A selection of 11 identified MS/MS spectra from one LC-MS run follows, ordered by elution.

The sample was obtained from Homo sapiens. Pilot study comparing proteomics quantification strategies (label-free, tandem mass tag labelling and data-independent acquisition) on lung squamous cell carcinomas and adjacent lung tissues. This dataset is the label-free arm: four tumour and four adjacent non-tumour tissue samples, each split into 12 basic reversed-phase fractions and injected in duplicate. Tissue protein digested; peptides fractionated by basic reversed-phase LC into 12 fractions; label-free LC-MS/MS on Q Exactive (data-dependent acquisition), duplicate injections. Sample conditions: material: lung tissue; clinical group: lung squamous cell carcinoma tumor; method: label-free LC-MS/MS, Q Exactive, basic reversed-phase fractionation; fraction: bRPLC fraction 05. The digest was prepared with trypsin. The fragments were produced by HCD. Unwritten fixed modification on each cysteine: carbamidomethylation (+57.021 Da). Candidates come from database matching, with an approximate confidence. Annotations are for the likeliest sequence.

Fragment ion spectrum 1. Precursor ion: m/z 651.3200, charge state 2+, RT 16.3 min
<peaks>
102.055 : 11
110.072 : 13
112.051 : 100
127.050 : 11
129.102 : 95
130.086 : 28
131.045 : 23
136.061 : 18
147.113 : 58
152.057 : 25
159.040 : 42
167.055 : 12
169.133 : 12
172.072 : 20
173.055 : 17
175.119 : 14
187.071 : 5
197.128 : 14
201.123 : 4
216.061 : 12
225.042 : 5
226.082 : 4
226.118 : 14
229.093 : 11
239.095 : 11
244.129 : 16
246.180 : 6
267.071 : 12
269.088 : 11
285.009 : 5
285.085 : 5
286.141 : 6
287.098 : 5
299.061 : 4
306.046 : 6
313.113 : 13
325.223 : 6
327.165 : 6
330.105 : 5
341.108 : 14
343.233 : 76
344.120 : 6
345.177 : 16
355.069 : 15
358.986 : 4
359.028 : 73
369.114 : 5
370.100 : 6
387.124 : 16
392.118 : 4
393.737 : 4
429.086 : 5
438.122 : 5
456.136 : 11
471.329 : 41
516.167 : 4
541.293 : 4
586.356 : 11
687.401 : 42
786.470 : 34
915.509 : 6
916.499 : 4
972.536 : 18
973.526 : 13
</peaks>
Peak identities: 102.055 -> immonium E; 129.102 -> y1-H2O; 130.086 -> y1-NH3; 131.045 -> a1; 147.113 -> y1; 159.040 -> b1; 216.061 -> b2; 229.093 -> internal-GNG; 246.180 -> y2; 286.141 -> internal-GEV; 325.223 -> y3-H2O; 327.165 -> internal-TDK-H2O; 330.105 -> b3; 343.233 -> y3; 345.177 -> internal-TDK; 369.114 -> b4-H2O; 370.100 -> b4-NH3; 387.124 -> b4; 393.737 -> y7(2+); 471.329 -> y4; 516.167 -> b5; 586.356 -> y5; 687.401 -> y6; 786.470 -> y7; 915.509 -> y8; 972.536 -> y9
Call: [Carbamyl]-DGNGEVTDKPVK
P(correct): 99%
Other candidates: none
PTMs: carbamylation on the N-terminus | Calculated mass: 1300.6259 Da | Cleavages seen: 11 of 11

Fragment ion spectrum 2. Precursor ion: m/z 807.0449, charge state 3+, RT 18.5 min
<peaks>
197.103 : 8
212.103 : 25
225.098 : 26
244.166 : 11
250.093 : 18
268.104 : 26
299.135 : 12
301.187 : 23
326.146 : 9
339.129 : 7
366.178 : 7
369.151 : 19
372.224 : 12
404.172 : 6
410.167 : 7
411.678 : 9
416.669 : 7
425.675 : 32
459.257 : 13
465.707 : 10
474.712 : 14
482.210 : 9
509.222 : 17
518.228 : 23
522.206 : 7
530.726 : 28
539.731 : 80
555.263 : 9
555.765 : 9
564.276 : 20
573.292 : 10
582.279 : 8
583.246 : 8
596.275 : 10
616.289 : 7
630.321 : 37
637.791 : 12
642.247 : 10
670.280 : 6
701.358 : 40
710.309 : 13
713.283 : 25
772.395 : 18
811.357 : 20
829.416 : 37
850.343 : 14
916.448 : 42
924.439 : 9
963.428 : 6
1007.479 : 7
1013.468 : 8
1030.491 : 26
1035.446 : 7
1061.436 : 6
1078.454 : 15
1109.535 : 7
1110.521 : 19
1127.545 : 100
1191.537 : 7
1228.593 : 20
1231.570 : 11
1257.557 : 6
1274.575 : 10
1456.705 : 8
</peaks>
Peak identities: 212.103 -> internal-PN; 244.166 -> y2; 250.093 -> b2-H2O; 268.104 -> b2; 299.135 -> internal-PNS; 301.187 -> y3; 326.146 -> internal-HTS; 366.178 -> internal-HLD; 369.151 -> b3; 372.224 -> y4; 416.669 -> b8-H2O(2+); 425.675 -> b8(2+); 459.257 -> y5; 530.726 -> b10-H2O(2+); 539.731 -> b10(2+); 555.765 -> y13-NH3(2+); 564.276 -> y13(2+); 596.275 -> b11(2+); 630.321 -> y7; 637.791 -> b12-H2O(2+); 642.247 -> b6; 701.358 -> y8; 713.283 -> b7; 772.395 -> y9; 829.416 -> y10; 850.343 -> b8; 916.448 -> y11; 963.428 -> b9; 1013.468 -> y12-NH3; 1030.491 -> y12; 1078.454 -> b10; 1109.535 -> y13-H2O; 1110.521 -> y13-NH3; 1127.545 -> y13; 1191.537 -> b11; 1228.593 -> y14; 1274.575 -> b12-H2O; 1456.705 -> y16
Call: [Carbamyl]-SHTSEGAHLDITPNSGAAGNSAGPK
P(correct): 99%
Other candidates: none
PTMs: carbamylation on the N-terminus | Calculated mass: 2418.1160 Da | Cleavages seen: 19 of 24

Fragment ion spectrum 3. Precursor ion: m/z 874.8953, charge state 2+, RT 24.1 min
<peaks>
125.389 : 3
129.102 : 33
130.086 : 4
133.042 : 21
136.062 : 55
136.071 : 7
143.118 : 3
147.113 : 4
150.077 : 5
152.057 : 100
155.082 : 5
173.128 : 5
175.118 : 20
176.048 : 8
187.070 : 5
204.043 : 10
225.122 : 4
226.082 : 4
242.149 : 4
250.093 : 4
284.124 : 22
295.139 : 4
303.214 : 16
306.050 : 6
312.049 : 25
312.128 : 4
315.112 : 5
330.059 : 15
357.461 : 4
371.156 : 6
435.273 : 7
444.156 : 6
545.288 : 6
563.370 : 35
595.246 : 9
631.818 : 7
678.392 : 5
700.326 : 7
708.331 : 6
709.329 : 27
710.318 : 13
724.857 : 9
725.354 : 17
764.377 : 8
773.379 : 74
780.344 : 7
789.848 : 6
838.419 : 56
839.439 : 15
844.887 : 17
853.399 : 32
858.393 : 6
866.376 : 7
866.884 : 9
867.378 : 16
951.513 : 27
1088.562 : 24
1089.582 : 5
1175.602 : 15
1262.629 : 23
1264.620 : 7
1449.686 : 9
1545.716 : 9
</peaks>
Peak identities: 129.102 -> y1-H2O; 130.086 -> y1-NH3; 133.042 -> immonium C(cam); 147.113 -> y1; 176.048 -> a1; 204.043 -> b1; 284.124 -> internal-PGE; 303.214 -> y2; 312.128 -> internal-SSH; 371.156 -> internal-PGES; 563.370 -> y4; 595.246 -> internal-PGESSH; 631.818 -> y10(2+); 678.392 -> y5; 724.857 -> y12(2+); 764.377 -> y13-H2O(2+); 773.379 -> y13(2+); 838.419 -> y6; 866.376 -> prec-NH3(2+); 866.884 -> prec-NH3(2+) 13C; 951.513 -> y7; 1088.562 -> y8; 1175.602 -> y9; 1262.629 -> y10
Call: [Carbamyl]-CPGESSHICDFIRK
P(correct): 99%
Other candidates: none
PTMs: carbamylation on the N-terminus | Calculated mass: 1747.7770 Da | Cleavages seen: 11 of 13

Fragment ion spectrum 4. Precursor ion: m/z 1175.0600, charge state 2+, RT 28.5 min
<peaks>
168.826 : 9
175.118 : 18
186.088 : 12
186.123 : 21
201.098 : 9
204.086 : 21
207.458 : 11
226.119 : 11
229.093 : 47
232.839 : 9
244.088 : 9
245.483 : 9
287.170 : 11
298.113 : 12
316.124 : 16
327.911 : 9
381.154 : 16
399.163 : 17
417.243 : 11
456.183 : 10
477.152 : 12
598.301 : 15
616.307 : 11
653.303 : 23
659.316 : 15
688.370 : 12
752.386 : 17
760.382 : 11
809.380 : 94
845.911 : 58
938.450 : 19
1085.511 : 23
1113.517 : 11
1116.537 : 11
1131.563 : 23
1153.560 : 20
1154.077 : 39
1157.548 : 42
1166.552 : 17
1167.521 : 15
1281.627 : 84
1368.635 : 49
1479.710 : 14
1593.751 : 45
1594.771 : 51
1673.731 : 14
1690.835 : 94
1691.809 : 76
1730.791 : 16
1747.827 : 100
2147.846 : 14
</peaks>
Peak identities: 175.118 -> y1; 186.123 -> internal-GK; 201.098 -> a2; 226.119 -> internal-PQ; 229.093 -> b2; 287.170 -> internal-TGK; 298.113 -> b3-H2O; 316.124 -> b3; 399.163 -> b4-H2O; 456.183 -> b5-H2O; 653.303 -> y5; 659.316 -> b7; 809.380 -> y7; 845.911 -> y15(2+); 938.450 -> y8; 1085.511 -> y9; 1116.537 -> y21-NH3(2+); 1166.552 -> prec-NH3(2+); 1167.521 -> y10-NH3; 1281.627 -> y11; 1368.635 -> y12; 1479.710 -> y13-NH3; 1593.751 -> y14; 1690.835 -> y15; 1730.791 -> y16-NH3; 1747.827 -> y16
Call: [Carbamyl]-GQSTGKGPPQSPVFEGVYNNSR
P(correct): 99%
Other candidates: none
PTMs: carbamylation on the N-terminus | Calculated mass: 2348.1145 Da | Cleavages seen: 12 of 21

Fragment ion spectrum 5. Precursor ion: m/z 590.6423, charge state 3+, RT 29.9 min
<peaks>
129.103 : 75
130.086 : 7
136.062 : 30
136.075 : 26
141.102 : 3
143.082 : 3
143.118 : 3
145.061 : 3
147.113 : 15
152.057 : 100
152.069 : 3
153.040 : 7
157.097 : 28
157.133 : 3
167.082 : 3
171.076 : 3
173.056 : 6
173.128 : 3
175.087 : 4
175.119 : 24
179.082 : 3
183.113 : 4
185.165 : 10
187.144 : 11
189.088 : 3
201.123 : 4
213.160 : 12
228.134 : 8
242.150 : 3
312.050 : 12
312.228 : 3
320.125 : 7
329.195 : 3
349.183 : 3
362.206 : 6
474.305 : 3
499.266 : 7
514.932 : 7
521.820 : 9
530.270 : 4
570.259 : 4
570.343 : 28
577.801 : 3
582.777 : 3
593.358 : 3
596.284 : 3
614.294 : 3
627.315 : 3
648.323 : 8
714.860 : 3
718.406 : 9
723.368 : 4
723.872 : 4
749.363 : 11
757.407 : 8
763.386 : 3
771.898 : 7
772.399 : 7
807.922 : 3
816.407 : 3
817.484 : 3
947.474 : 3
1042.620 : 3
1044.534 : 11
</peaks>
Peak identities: 129.103 -> a1; 130.086 -> y1-NH3; 147.113 -> y1; 157.097 -> b1; 228.134 -> b2; 362.206 -> y3; 499.266 -> y4; 514.932 -> y13(3+); 596.284 -> y5-H2O; 614.294 -> y5; 627.315 -> b11-H2O(2+); 714.860 -> y12-NH3(2+); 723.368 -> y12(2+); 723.872 -> y12(2+) 13C; 763.386 -> y13-NH3(2+); 771.898 -> y13(2+); 772.399 -> y13(2+) 13C
Call: [Carbamyl]-IAPNGRPFFIDHNTK
P(correct): 99%
Other candidates: none
PTMs: carbamylation on the N-terminus | Calculated mass: 1768.9009 Da | Cleavages seen: 7 of 14

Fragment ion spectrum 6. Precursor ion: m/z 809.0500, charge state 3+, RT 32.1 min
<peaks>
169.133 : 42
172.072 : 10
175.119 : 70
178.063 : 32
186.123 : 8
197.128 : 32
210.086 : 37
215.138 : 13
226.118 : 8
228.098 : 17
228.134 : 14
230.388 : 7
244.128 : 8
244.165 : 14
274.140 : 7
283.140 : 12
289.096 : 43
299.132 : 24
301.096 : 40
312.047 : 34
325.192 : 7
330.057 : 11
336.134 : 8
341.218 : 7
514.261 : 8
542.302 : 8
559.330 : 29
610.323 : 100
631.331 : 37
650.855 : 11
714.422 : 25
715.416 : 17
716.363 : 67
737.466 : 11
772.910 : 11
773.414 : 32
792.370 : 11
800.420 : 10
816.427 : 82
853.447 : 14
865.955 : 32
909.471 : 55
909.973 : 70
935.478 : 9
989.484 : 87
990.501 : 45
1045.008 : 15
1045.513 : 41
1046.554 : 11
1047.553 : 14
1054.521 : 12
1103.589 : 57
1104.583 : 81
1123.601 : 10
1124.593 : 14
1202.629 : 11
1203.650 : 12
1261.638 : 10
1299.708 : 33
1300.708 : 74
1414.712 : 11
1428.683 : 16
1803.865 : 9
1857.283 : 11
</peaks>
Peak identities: 175.119 -> y1; 274.140 -> internal-SVS; 301.096 -> b3-H2O; 542.302 -> y4-NH3; 559.330 -> y4; 610.323 -> y10(2+); 716.363 -> y12(2+); 772.910 -> y13(2+); 773.414 -> y13(2+) 13C; 816.427 -> y14(2+); 853.447 -> y7-NH3; 865.955 -> y15(2+); 909.471 -> y16(2+); 909.973 -> y16(2+) 13C; 989.484 -> y17(2+); 1045.008 -> y18-NH3(2+); 1045.513 -> y18-NH3(2+) 13C
Call: GTCQCSVSLPDTTFPVDRVER isolated at M+1
P(correct): 90%
Other candidates: none
PTMs: only the fixed ones | Calculated mass: 2423.1209 Da | Cleavages seen: 9 of 20

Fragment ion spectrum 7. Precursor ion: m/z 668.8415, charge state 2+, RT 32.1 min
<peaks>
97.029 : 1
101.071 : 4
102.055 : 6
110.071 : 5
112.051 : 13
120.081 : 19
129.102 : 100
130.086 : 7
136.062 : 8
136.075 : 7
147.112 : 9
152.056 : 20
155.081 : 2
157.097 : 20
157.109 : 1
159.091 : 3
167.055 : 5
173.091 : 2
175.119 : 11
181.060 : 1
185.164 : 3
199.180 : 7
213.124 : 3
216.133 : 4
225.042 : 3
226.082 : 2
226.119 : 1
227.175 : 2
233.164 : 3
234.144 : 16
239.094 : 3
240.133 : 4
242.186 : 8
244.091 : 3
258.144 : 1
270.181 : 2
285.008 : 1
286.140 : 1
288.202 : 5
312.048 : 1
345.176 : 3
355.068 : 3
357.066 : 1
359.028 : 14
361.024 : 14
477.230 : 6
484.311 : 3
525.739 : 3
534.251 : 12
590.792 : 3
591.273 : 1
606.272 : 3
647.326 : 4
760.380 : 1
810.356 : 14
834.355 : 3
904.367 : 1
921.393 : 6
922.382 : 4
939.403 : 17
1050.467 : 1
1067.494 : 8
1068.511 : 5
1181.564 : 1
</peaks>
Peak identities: 102.055 -> immonium E; 120.081 -> immonium F; 129.102 -> a1; 130.086 -> y1-NH3; 147.112 -> y1; 157.097 -> b1; 216.133 -> y2-H2O; 226.082 -> internal-EN-H2O; 234.144 -> y2; 240.133 -> internal-KE-H2O; 242.186 -> a2; 244.091 -> internal-EN; 258.144 -> internal-KE; 270.181 -> b2; 345.176 -> y3-H2O; 477.230 -> y4; 525.739 -> y9-NH3(2+); 534.251 -> y9(2+); 590.792 -> y10(2+); 606.272 -> y5; 810.356 -> y7; 921.393 -> y8-H2O; 922.382 -> y8-NH3; 939.403 -> y8; 1050.467 -> y9-NH3; 1067.494 -> y9
Call: [Carbamyl]-LLKEGFENESK
P(correct): 99%
Other candidates: none
PTMs: carbamylation on the N-terminus | Calculated mass: 1335.6670 Da | Cleavages seen: 8 of 10

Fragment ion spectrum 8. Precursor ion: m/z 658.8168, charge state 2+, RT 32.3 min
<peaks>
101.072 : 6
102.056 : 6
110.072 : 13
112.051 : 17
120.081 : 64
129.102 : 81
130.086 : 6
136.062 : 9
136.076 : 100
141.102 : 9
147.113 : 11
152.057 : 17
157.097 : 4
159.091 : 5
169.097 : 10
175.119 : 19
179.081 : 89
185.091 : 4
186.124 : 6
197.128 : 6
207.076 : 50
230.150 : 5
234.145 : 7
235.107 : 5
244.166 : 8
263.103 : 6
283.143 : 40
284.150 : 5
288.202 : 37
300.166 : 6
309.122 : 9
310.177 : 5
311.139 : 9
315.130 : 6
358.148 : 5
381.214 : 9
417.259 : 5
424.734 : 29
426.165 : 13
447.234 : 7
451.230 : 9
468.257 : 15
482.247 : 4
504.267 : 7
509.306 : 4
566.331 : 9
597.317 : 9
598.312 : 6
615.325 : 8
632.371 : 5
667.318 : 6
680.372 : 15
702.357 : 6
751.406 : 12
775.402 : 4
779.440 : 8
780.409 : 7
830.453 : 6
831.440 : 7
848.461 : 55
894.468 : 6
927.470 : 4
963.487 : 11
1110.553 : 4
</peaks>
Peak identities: 120.081 -> immonium F; 129.102 -> y1-H2O; 130.086 -> y1-NH3; 136.076 -> immonium Y; 141.102 -> internal-PA-CO; 147.113 -> y1; 169.097 -> internal-PA; 179.081 -> a1; 186.124 -> internal-GK; 207.076 -> b1; 234.145 -> y2; 235.107 -> internal-FS; 263.103 -> internal-FD; 300.166 -> internal-NGK; 381.214 -> y3; 424.734 -> y8(2+); 447.234 -> internal-NGKF; 468.257 -> internal-PANGK; 482.247 -> y9(2+); 509.306 -> y4; 566.331 -> y5; 615.325 -> internal-PANGKF; 680.372 -> y6; 751.406 -> y7; 830.453 -> y8-H2O; 831.440 -> y8-NH3; 848.461 -> y8; 963.487 -> y9; 1110.553 -> y10
Call: [Carbamyl]-YFDPANGKFSK
P(correct): 99%
Other candidates: none
PTMs: carbamylation on the N-terminus | Calculated mass: 1315.6197 Da | Cleavages seen: 10 of 10

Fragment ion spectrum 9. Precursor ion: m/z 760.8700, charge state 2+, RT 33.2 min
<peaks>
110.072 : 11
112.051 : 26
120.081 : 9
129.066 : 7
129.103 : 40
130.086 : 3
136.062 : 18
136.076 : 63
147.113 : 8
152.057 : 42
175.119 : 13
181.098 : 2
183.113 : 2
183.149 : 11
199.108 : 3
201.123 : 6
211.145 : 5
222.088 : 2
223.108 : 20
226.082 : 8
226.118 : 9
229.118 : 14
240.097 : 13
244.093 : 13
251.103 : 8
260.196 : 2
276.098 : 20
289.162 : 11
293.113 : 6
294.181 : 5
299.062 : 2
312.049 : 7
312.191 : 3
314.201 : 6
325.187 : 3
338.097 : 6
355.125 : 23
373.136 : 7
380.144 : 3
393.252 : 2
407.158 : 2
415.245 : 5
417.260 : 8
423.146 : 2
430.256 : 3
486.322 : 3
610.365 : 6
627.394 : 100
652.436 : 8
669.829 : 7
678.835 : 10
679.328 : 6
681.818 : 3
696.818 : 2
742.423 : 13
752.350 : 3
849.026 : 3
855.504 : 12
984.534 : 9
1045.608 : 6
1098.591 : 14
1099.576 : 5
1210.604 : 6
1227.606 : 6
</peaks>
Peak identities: 136.076 -> immonium Y; 175.119 -> y1; 276.098 -> b2-H2O; 289.162 -> y2; 355.125 -> internal-ENE-H2O; 373.136 -> internal-ENE; 407.158 -> internal-YEN; 417.260 -> y3; 423.146 -> b3; 610.365 -> y5-NH3; 627.394 -> y5; 742.423 -> y6; 752.350 -> prec-NH3(2+); 855.504 -> y7; 984.534 -> y8; 1098.591 -> y9; 1210.604 -> y10-NH3
Call: [Carbamyl]-SYENELDPLKNR
P(correct): 99%
Other candidates: none
PTMs: carbamylation on the N-terminus | Calculated mass: 1519.7267 Da | Cleavages seen: 8 of 11

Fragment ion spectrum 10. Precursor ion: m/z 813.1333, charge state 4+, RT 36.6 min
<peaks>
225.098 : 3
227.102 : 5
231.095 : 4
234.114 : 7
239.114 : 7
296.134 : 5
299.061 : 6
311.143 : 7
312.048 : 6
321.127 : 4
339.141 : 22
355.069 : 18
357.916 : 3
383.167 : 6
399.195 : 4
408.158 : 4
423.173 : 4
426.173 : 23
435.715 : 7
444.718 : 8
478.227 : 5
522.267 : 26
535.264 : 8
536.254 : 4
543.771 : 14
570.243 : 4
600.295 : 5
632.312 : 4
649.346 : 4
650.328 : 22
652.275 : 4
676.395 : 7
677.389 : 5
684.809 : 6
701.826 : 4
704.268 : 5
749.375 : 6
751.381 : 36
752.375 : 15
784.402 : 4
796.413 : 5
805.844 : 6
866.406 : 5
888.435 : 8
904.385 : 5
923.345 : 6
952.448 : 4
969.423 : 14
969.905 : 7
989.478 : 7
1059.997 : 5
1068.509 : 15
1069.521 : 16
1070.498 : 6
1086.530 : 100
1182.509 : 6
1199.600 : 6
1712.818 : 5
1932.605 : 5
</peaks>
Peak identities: 225.098 -> internal-HS; 227.102 -> internal-PE; 239.114 -> internal-TH; 311.143 -> a3; 321.127 -> b3-H2O; 339.141 -> b3; 408.158 -> b4-H2O; 423.173 -> internal-HNGN; 426.173 -> b4; 435.715 -> y7-H2O(2+); 444.718 -> y7(2+); 522.267 -> y4; 535.264 -> y9-NH3(2+); 543.771 -> y9(2+); 632.312 -> y5-H2O; 650.328 -> y5; 652.275 -> b6; 751.381 -> y6; 888.435 -> y7; 923.345 -> b9-H2O; 969.423 -> b17(2+); 989.478 -> y8; 1068.509 -> y9-H2O; 1069.521 -> y9-NH3; 1086.530 -> y9; 1182.509 -> b11; 1199.600 -> y10
Call: [Carbamyl]-GTHSPESDSIQWFHNGNLIPTHTQPSYR
P(correct): 90%
Other candidates: none
PTMs: carbamylation on the N-terminus | Calculated mass: 3248.5024 Da | Cleavages seen: 12 of 27

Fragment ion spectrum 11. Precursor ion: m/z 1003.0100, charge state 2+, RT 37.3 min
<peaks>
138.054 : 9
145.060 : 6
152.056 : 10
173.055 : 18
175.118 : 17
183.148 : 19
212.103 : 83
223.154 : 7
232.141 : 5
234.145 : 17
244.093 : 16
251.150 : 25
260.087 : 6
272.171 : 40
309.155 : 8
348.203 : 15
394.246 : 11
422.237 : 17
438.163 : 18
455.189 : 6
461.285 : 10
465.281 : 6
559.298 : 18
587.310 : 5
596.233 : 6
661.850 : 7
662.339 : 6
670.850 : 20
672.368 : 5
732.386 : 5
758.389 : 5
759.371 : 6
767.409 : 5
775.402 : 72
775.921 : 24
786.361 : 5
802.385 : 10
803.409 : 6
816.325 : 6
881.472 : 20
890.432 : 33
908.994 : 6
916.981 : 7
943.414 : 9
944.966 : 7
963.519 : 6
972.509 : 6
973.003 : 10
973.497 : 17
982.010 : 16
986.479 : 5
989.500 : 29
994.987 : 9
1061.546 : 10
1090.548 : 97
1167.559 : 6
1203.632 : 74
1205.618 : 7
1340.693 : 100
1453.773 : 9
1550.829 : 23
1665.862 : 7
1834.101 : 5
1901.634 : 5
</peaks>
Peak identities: 145.060 -> a1; 173.055 -> b1; 175.118 -> y1; 212.103 -> internal-PN; 223.154 -> internal-IH-CO; 232.141 -> y2; 244.093 -> b2; 251.150 -> internal-IH; 309.155 -> internal-PNP; 348.203 -> internal-PIH; 422.237 -> internal-PNPI; 438.163 -> b4-NH3; 455.189 -> b4; 461.285 -> internal-PIHL; 465.281 -> internal-IHLT; 559.298 -> internal-PNPIH; 661.850 -> y12-H2O(2+); 662.339 -> y12-NH3(2+); 670.850 -> y12(2+); 767.409 -> y14-NH3(2+); 775.402 -> y7; 775.921 -> y14(2+); 802.385 -> b7; 881.472 -> y16(2+); 890.432 -> y8; 916.981 -> y17(2+); 989.500 -> y9; 1090.548 -> y10; 1203.632 -> y11; 1340.693 -> y12; 1453.773 -> y13; 1550.829 -> y14
Call: [Carbamyl]-EAPNPIHLTVDTSLQNGR
P(correct): 99%
Other candidates: none
PTMs: carbamylation on the N-terminus | Calculated mass: 2004.0025 Da | Cleavages seen: 12 of 17